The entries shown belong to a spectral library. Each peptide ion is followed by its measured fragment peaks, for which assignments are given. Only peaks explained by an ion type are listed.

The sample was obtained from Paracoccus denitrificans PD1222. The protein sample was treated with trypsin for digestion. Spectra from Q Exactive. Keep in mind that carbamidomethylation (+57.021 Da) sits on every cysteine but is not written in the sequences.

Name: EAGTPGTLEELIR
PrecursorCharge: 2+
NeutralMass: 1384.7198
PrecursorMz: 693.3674
        peak      peak_mz    rel. int.   annotation
           1      102.056         0.07           a1
           2      131.082         0.27 internal GT-CO
           3      155.082         0.10  internal PG
           4      159.077         0.15  internal GT
           5      173.092         0.12           a2
           6      175.119         0.12           y1
           7      183.077         0.13       b2-H2O
           8      201.087         0.12           b2
           9      238.119         0.06 internal GTP-H2O
          10      240.098         0.05       b3-H2O
          11      243.134         0.06  internal LE
          12      256.130         0.09 internal GTP
          13      258.108         0.08           b3
          14      313.151         0.10 internal GTPG
          15      326.170         0.07 internal TLE-H2O
          16      341.146         0.20       b4-H2O
          17      344.184         0.10 internal TLE
          18      359.156         0.08           b4
          19      369.215         0.04 internal PGTL
          20      401.287         0.05           y3
          21      505.289         0.08   y9-H2O(2+)
          22      514.294         0.26       y9(2+)
          23      530.335         0.07           y4
          24      659.372         0.11           y5
          25      772.458         0.07           y6
          26      873.512         0.06           y7
          27      930.527         0.16           y8
          28     1027.579         1.00           y9
          29     1185.651         0.05          y11
Reliability: 99%

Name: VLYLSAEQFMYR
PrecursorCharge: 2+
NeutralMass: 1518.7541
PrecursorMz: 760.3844
        peak      peak_mz    rel. int.   annotation
           1      120.081         0.13   immonium F
           2      136.076         1.00   immonium Y
           3      175.119         0.19           y1
           4      185.165         0.60           a2
           5      201.124         0.04  internal LS
           6      213.160         0.71           b2
           7      249.160         0.33 internal LY-CO
           8      277.155         0.21  internal LY
           9      338.182         0.09           y2
          10      364.187         0.04 internal YLS
          11      376.224         0.33           b3
          12      469.224         0.05           y3
          13      616.293         0.10           y4
          14      873.389         0.19           y6
          15      944.429         0.26           y7
          16     1031.462         0.87           y8
          17     1144.546         0.34           y9
          18     1307.611         0.35          y10
Reliability: 99%

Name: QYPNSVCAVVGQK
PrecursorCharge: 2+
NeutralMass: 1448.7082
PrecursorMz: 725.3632
        peak      peak_mz    rel. int.   annotation
           1      129.103         0.50       y1-H2O
           2      130.086         0.12       y1-NH3
           3      136.076         0.13   immonium Y
           4      147.113         0.12           y1
           5      212.103         0.43  internal PN
           6      261.125         0.11  internal YP
           7      264.135         1.00           a2
           8      274.118         0.16       b2-H2O
           9      292.129         0.22           b2
          10      332.192         0.33           y3
          11      431.264         0.14           y4
          12      579.796         0.11      y11(2+)
          13      601.371         0.10           y6
          14      761.398         0.44           y7
          15      947.504         0.71           y9
          16     1061.534         0.13          y10
          17     1158.598         0.77          y11
Reliability: 99%